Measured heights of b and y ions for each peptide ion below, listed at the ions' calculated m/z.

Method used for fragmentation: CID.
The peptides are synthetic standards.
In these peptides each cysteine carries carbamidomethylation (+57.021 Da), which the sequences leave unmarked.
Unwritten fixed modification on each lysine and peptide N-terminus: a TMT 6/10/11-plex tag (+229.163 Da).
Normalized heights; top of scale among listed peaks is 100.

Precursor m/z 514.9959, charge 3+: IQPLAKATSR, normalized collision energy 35
-----
(1072.67,17) [y8]
(975.61,2) [y7]
(862.53,6) [y6]
(791.49,4) [y5]
(752.49,4) [b5]
(684.93,62) [b9++]
(681.45,8) [b4]
(641.42,50) [b8++]
(600.87,73) [y9++]
(590.89,50) [b7++]
(555.38,71) [b6++]
(536.84,79) [y8++]
(488.31,19) [y7++]
(471.31,100) [b2]
(434.24,12) [y4]
(431.77,10) [y6++]
(396.25,8) [y5++]
(363.20,4) [y3]
(343.25,44) [b1]
(262.15,4) [y2]
(175.12,21) [y1]
-----

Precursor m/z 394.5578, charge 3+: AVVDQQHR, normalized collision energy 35
-----
(870.49,6) [b6]
(742.43,6) [b5]
(683.32,14) [y5]
(614.37,100) [b4]
(568.30,16) [y4]
(504.28,21) [b7++]
(499.34,57) [b3]
(441.23,11) [y7++]
(440.24,37) [y3]
(400.28,51) [b2]
(342.16,23) [y5++]
(312.18,37) [y2]
(301.21,13) [b1]
(284.65,36) [y4++]
(220.62,1) [y3++]
(175.12,30) [y1]
(156.59,7) [y2++]
-----

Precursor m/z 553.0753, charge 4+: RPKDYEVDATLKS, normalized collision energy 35
-----
(1254.68,4) [y9]
(863.50,2) [y6]
(817.45,21) [b10++]
(766.93,16) [b9++]
(748.48,13) [y5]
(731.41,15) [b8++]
(702.08,9) [b12+++]
(685.36,10) [y10++]
(677.44,10) [y4]
(673.90,3) [b7++]
(624.36,4) [b6++]
(583.00,33) [b11+++]
(576.39,29) [y3]
(545.30,17) [b10+++]
(511.62,20) [b9+++]
(487.94,100) [b8+++]
(481.79,3) [y7++]
(478.31,9) [b4++]
(463.31,46) [y2]
(449.60,6) [b7+++]
(420.79,1) [b3++]
(416.58,13) [b6+++]
(386.27,4) [b1]
(373.56,1) [b5+++]
(319.21,41) [b4+++]
-----

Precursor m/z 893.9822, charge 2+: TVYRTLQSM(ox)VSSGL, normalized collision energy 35
-----
(1456.75,5) [y13]
(1424.78,6) [b10]
(1357.68,5) [y12]
(1325.71,5) [b9]
(1194.61,3) [y11]
(1178.67,9) [b8]
(1091.64,23) [b7]
(1038.51,1) [y10]
(963.58,12) [b6]
(937.47,1) [y9]
(850.50,8) [b5]
(828.43,100) [b13++]
(824.38,3) [y8]
(799.92,31) [b12++]
(756.41,43) [b11++]
(749.45,10) [b4]
(728.88,3) [y13++]
(712.89,23) [b10++]
(696.32,4) [y7]
(679.34,2) [y12++]
(663.36,37) [b9++]
(609.29,2) [y6]
(593.35,5) [b3]
(589.84,7) [b8++]
(546.32,5) [b7++]
(462.26,3) [y5]
(430.29,5) [b2]
(363.19,3) [y4]
(331.22,4) [b1]
-----

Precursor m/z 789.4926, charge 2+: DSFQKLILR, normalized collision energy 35
-----
(1403.87,8) [b8]
(1290.78,6) [b7]
(1233.79,13) [y8]
(1177.70,4) [b6]
(1146.76,4) [y7]
(1064.61,4) [b5]
(999.69,4) [y6]
(871.63,3) [y5]
(707.36,4) [b4]
(702.44,17) [b8++]
(645.89,20) [b7++]
(617.40,100) [y8++]
(589.35,11) [b6++]
(579.30,3) [b3]
(573.88,4) [y7++]
(532.81,6) [b5++]
(514.37,2) [y4]
(500.35,3) [y6++]
(432.23,2) [b2]
(345.20,15) [b1]
(288.20,3) [y2]
-----

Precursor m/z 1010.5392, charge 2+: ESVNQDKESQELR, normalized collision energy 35
-----
(1845.96,10) [b12]
(1732.88,14) [b11]
(1661.87,8) [y12]
(1603.83,3) [b10]
(1574.83,3) [y11]
(1475.77,10) [b9]
(1388.74,17) [b8]
(1361.72,4) [y9]
(1259.70,5) [b7]
(1233.66,8) [y8]
(1118.64,100) [y7]
(923.48,17) [b12++]
(902.44,96) [b6]
(866.94,11) [b11++]
(831.44,30) [y12++]
(802.42,5) [b10++]
(787.41,10) [b5]
(761.38,5) [y6]
(738.39,4) [y10++]
(694.87,4) [b8++]
(681.36,2) [y9++]
(659.36,8) [b4]
(632.34,24) [y5]
(559.82,15) [y7++]
(545.30,8) [y4]
(446.24,7) [b2]
(417.25,2) [y3]
(359.21,7) [b1]
(288.20,4) [y2]
-----

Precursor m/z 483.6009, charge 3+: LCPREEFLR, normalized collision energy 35
-----
(1161.59,4) [b7]
(693.36,35) [y5]
(637.84,93) [b8++]
(600.34,2) [b3]
(581.30,87) [b7++]
(564.31,32) [y4]
(553.77,10) [y8++]
(507.77,100) [b6++]
(503.28,52) [b2]
(473.76,8) [y7++]
(443.24,16) [b5++]
(435.27,47) [y3]
(425.23,1) [y6++]
(378.72,19) [b4++]
(343.25,16) [b1]
(288.20,6) [y2]
(175.12,30) [y1]
-----

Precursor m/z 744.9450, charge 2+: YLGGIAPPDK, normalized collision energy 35
-----
(1113.61,31) [b9]
(1096.66,11) [y9]
(983.57,20) [y8]
(926.55,7) [y7]
(901.53,2) [b7]
(869.53,3) [y6]
(804.48,85) [b6]
(756.45,27) [y5]
(733.44,33) [b5]
(685.41,100) [y4]
(620.36,24) [b4]
(588.36,11) [y3]
(563.34,9) [b3]
(506.32,16) [b2]
(492.29,1) [y8++]
(491.30,5) [y2]
(393.23,19) [b1]
(376.28,53) [y1]
-----

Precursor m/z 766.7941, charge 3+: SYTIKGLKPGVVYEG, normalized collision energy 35
-----
(1247.72,5) [y10]
(1221.76,3) [b7]
(1077.61,6) [y8]
(1051.66,3) [b5]
(1047.65,6) [b13++]
(991.59,7) [y14++]
(966.12,18) [b12++]
(916.58,20) [b11++]
(910.06,2) [y13++]
(867.05,7) [b10++]
(859.53,5) [y12++]
(838.54,6) [b9++]
(802.99,5) [y11++]
(790.01,74) [b8++]
(720.36,29) [y7]
(694.40,6) [b4]
(624.36,1) [y10++]
(623.30,3) [y6]
(611.38,100) [b7++]
(595.85,3) [y9++]
(581.31,6) [b3]
(566.28,46) [y5]
(554.84,7) [b6++]
(539.31,1) [y8++]
(526.33,7) [b5++]
(480.27,3) [b2]
(368.15,1) [y3]
(317.20,2) [b1]
-----

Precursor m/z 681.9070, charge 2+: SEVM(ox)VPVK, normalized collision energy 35
-----
(791.42,38) [b5]
(692.35,25) [b4]
(572.40,100) [y3]
(545.31,25) [b3]
(446.24,25) [b2]
(376.28,25) [y1]
-----